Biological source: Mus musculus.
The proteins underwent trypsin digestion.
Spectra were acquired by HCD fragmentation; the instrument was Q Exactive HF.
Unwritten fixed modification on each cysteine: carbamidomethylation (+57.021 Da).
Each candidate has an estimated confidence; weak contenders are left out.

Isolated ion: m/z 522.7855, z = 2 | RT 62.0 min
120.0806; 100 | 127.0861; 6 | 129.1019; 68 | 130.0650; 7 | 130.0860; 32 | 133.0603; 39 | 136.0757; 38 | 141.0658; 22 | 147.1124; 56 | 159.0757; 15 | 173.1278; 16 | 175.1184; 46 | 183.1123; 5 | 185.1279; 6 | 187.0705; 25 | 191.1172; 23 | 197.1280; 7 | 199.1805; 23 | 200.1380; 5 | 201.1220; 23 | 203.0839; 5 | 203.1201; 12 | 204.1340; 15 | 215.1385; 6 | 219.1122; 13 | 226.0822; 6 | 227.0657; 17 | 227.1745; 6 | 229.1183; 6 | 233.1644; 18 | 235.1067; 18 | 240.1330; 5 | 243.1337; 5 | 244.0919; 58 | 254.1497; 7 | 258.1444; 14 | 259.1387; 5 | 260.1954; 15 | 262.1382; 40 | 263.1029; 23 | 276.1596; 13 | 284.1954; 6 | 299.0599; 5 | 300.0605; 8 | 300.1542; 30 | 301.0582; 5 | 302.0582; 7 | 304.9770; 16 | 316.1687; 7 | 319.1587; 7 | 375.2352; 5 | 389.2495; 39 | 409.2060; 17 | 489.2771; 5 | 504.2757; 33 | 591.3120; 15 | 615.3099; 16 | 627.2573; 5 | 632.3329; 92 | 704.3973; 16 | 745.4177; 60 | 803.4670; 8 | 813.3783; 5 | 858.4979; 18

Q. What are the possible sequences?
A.
* ADLLQDITR (confidence 99%)

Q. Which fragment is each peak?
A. y1 (175.1184), y3 (389.2495), y4 (504.2757), y5 (632.3329), y6 (745.4177), y7 (858.4979), b2 (187.0705), b3 (300.1542), y2-NH3 (259.1387), y5-NH3 (615.3099), a2 (159.0757)